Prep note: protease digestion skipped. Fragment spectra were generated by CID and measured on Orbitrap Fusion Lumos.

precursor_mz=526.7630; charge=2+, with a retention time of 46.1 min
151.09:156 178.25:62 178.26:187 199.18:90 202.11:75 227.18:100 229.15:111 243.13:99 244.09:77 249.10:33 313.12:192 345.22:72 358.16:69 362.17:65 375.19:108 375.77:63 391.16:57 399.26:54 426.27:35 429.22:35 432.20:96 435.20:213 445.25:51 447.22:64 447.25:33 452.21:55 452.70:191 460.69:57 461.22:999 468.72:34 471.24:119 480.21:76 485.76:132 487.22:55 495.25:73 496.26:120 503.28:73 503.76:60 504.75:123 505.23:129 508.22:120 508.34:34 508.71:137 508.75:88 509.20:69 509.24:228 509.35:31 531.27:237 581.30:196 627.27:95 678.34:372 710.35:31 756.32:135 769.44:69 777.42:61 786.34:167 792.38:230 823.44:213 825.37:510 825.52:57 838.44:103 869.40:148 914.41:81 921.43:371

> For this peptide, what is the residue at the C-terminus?
L/I, leucine or isoleucine.

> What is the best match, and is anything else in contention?
RQM(+15.99)VFNEI
How sure: 0.99

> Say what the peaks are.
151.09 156 ?
178.25 62 ?
178.26 187 ?
199.18 90 ?
202.11 75 ?
227.18 100 ?
229.15 111 ?
243.13 99 y2-H2O
244.09 77 ?
249.10 33 ?
313.12 192 ?
345.22 72 ?
358.16 69 y3-NH3
362.17 65 ?
375.19 108 y3
375.77 63 ?
391.16 57 FNE internal
399.26 54 ?
426.27 35 ?
429.22 35 ?
432.20 96 b3
435.20 213 ?
445.25 51 ?
447.22 64 ?
447.25 33 ?
452.21 55 b7-H2O^2
452.70 191 b7-NH3^2
460.69 57 ?
461.22 999 b7^2
468.72 34 ?
471.24 119 ?
480.21 76 ?
485.76 132 ?
487.22 55 ?
495.25 73 ?
496.26 120 ?
503.28 73 a4
503.76 60 ?
504.75 123 ?
505.23 129 y4-NH3
508.22 120 M(+15.99)VFN internal
508.34 34 ?
508.71 137 ?
508.75 88 ?
509.20 69 ?
509.24 228 ?
509.35 31 ?
531.27 237 b4
581.30 196 ?
627.27 95 ?
678.34 372 b5
710.35 31 ?
756.32 135 ?
769.44 69 ?
777.42 61 ?
786.34 167 ?
792.38 230 b6
823.44 213 ?
825.37 510 ?
825.52 57 ?
838.44 103 ?
869.40 148 ?
914.41 81 ?
921.43 371 b7

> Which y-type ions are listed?
y3.

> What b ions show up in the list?
b3, b4, b5, b6 and b7.

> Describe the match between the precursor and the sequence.
Theoretical m/z 526.7633; mass error -0.6 ppm.

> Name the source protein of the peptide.
Pumilio homolog 2 (PUM2, Q8TB72), residues 756 to 763.